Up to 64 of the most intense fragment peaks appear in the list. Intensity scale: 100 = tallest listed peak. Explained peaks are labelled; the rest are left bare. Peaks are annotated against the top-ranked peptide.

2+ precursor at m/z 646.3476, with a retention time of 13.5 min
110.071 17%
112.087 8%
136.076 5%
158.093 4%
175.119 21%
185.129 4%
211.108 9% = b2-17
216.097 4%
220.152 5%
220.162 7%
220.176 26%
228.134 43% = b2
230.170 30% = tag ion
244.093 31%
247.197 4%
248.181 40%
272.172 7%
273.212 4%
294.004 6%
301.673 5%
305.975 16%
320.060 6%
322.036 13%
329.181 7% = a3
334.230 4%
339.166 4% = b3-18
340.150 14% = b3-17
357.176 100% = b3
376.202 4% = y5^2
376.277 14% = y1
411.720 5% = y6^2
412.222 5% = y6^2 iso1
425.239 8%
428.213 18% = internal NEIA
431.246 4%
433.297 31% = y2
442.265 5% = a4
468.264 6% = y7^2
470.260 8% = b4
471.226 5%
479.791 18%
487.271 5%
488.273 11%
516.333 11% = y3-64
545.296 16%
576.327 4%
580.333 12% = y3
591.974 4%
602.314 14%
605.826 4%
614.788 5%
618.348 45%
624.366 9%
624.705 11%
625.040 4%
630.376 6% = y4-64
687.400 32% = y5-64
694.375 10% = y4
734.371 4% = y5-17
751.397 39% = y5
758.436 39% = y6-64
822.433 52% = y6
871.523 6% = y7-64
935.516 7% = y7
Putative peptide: INEIAGNM(ox)GK(tmt) [very high]
Formula: C51[13C]4H95N14[15N]O18S
Mass error: +0.1 ppm
Backbone bonds with an ion: 8 of 9

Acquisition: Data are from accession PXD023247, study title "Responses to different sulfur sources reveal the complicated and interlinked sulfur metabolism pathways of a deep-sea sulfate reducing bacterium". This one is from Oceanidesulfovibrio marinus. Experimental condition: run type: fraction series; strain: CS1; material: cells. Peptides were produced with trypsin as the protease. The spectra come from Q Exactive Plus, and fragmentation was by HCD.